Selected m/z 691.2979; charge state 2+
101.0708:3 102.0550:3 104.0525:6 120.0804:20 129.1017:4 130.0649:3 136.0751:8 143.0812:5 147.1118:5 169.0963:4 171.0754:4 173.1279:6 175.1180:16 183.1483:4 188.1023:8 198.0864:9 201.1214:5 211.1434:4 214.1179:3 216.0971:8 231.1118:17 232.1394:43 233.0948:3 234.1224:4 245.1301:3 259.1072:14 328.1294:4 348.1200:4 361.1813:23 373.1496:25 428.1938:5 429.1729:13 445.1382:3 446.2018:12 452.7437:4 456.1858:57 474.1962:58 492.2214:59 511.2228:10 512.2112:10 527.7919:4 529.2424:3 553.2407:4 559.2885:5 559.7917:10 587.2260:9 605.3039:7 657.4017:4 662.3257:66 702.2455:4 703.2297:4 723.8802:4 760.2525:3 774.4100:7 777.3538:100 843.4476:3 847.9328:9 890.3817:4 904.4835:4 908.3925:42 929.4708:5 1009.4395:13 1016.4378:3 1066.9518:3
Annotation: 175.12: y1; 232.14: y2; 361.18: y3; 492.22: y4; 605.30: y5; 662.33: y6; 777.35: y7; 908.39: y8; 1009.44: y9; 259.11: b2; 373.15: b3; 474.20: b4; 553.24: y10-H2O 2+; 456.19: b4-H2O; 587.23: b5-H2O; 702.25: b6-H2O; 703.23: b6-NH3; 760.25: b7-NH3; 231.11: a2; 446.20: a4; 188.10: int NT-CO; 198.09: int NT-H2O; 216.10: int NT; 233.09: int TM; 245.13: int IM; 348.12: int TMD; 101.07: Imm-Q; 102.06: Imm-E; 104.05: Imm-M; 120.08: Imm-F
Possible identities: {"(-17.03)-QFNTMDGIMEGR": 0.99}
Modified residues: cyclisation to pyroglutamate on the N-terminus; Molecular formula: C57H88N16O20S2; Calculated mass: 1380.5802 Da; Error: +0.7 ppm; Share of listed intensity explained: 79%; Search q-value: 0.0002; From protein: H(+)-exporting diphosphatase (AXG93_4689s1650, A0A176WKK0); Stretches of unproven order: Q1-F2

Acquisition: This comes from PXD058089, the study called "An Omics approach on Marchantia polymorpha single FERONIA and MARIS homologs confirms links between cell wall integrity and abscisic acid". Biological source: Marchantia polymorpha. Sample details: run type: fraction series; material: thallus with rhizoids; pooled conditions: Tak-1, Tak-2, Mpfer-1, Mpmri-1; extract: strong cation exchange fractionation; fraction: SCX fraction 6. enzyme=trypsin. Precursors were fragmented using HCD; instrument: Q Exactive Plus.